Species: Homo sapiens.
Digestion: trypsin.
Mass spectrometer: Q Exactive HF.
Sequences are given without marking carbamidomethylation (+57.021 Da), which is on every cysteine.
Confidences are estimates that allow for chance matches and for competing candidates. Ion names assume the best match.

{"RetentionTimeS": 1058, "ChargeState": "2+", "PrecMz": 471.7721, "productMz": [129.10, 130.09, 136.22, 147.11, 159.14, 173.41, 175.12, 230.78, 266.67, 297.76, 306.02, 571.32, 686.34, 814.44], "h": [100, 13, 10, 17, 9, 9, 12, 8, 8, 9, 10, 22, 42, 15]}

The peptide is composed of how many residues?
It contains 9 residues.

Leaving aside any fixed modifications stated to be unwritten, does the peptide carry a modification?
None.

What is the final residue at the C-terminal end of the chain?
The residue is lysine (K).

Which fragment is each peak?
y1 = 147.11 | y6 = 571.32 | y7 = 686.34 | y8 = 814.44 | y1-H2O = 129.10 | y1-NH3 = 130.09

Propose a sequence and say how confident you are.
KKDGGPNVK 0.99

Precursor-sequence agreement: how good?
Since the calculated m/z is 471.7720, the error works out to +0.2 ppm.

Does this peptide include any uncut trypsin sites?
Missed cleavages: 2; C-terminal to K1 and K2.